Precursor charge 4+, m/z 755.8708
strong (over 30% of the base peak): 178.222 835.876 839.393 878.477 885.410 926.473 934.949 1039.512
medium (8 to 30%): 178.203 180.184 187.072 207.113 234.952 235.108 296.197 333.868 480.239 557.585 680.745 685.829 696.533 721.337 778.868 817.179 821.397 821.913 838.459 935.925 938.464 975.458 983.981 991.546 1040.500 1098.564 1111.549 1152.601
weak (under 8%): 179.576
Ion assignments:
480.24 → y4
839.39 → y7
938.46 → y8
1039.51 → y9
1152.60 → y10
1111.55 → b9
685.83 → b12 2+
721.34 → b13 2+
835.88 → b15 2+
557.59 → b15 3+
885.41 → b16 2+
934.95 → b17 2+
821.40 → y7-H2O
187.07 → internal DA
ID: MK(gg)ETAHSVLGSDANDVVITVPFDFGEK
Reliability: 0.90
Monoisotopic mass: 3019.4597 Da | Error: -1.9 ppm | Intensity explained: 52% | Cleavages seen: 10 of 26 | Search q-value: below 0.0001 | Organism: Homo sapiens | Precursor neutral mass: 3019.454 Da | Residues whose order the peaks leave open: M1-L9, G10-D12, N14-D15, P21-D23, F24-K27

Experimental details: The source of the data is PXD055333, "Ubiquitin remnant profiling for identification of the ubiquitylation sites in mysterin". Origin (species): Homo sapiens. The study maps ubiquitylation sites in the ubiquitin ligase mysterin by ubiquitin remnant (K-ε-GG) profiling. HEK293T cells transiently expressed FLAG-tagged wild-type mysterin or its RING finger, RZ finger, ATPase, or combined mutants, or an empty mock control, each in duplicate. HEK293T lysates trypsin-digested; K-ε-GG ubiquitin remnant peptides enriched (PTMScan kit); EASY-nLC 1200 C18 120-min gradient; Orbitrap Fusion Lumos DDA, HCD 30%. Recorded for this sample: strain: HEK293T; material: cells; genotype: mysterin wild type overexpression; extract: K-ε-GG ubiquitin remnant peptide enrichment. The digesting enzyme was trypsin. The fragmentation method was HCD, and the measurements were made on Orbitrap Fusion Lumos.